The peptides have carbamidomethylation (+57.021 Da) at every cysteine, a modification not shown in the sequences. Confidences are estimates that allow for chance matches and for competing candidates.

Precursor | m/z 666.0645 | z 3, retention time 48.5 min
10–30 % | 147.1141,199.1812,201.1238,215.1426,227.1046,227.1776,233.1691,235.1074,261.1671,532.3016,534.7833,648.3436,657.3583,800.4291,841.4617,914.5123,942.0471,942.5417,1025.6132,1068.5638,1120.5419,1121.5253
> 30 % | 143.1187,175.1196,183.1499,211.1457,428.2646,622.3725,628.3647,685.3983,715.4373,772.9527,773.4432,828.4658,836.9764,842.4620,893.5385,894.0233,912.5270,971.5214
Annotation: y1 (175.12), a2 (183.15), int. TV (201.12), b2 (211.15), y4 (428.26), y18+++ (628.36), y7 (685.40), y14++ (715.44), y15++ (772.95), y16-NH3++ (828.47), y16++ (836.98), y10 (912.53), y18++ (942.05), y18++ 13C (942.54), y11 (1025.61)
Leading candidate: LPLQDVYK[Methyl]IGGIGTVPVGR [fairly high, 85%]
Monoisotopic mass: 1995.1517 Da
Explained intensity: 50%
Cleavages seen: 10 of 18
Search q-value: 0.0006
Measured neutral mass: 1995.172 Da
Order not shown by the fragments: V6-K8, G10-I12, G13-V15, P16-G18

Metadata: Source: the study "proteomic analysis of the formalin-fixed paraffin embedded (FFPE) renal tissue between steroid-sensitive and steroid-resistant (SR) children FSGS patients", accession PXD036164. Origin (species): Homo sapiens. Recorded for this sample: material: kidney biopsy, formalin-fixed paraffin-embedded; clinical group: focal segmental glomerulosclerosis (children). The protease here was trypsin. Instrument = Q Exactive HF; fragmentation = HCD.